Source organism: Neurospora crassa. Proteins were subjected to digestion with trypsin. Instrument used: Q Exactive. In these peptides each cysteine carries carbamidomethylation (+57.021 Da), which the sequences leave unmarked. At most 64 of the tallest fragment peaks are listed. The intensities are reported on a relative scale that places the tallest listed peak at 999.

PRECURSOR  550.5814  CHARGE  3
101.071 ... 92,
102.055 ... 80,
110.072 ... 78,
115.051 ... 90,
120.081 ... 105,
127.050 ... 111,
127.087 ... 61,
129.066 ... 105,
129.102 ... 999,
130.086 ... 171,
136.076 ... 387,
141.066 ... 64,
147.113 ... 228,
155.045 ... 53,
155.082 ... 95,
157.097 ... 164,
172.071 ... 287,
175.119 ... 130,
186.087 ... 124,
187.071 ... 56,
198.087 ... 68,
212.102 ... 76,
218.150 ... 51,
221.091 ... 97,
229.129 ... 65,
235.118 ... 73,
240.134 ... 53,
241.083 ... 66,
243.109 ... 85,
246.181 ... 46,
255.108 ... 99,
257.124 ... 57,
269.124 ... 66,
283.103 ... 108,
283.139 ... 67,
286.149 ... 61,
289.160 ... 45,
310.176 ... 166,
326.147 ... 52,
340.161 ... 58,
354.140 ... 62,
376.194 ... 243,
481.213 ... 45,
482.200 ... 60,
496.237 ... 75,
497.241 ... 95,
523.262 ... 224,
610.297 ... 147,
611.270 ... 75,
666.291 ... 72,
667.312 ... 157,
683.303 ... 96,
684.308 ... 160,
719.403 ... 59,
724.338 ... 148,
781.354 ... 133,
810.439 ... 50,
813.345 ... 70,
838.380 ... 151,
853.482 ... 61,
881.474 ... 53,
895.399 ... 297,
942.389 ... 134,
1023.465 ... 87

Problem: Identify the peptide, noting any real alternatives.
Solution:
1. GNAGAGAGAGAGGGGGSFSNR: almost certain

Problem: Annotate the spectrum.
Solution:
895.40  y10
172.07  b2
376.19  y3
523.26  y4
684.31  b10
667.31  y6
838.38  y9
724.34  y7
610.30  y5
781.35  y8
175.12  y1
186.09  int(GAG)
283.10  b4-NH3
120.08  Imm-F
1023.47  y12
243.11  b3
666.29  b10-H2O
354.14  b5-NH3
482.20  b7-NH3
257.12  int(AGAG)
155.05  b2-NH3
289.16  y2
481.21  b7-H2O

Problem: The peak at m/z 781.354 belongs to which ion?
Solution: m/z 781.354 is due to y8, that is, the last 8 residues (GGGSFSNR), charge 1+.

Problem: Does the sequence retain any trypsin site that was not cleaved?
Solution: Missed sites: 0.

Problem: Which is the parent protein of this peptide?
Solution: ATP-dependent RNA helicase ded1 (drh-9, Q9P6U9), residues 113 to 133.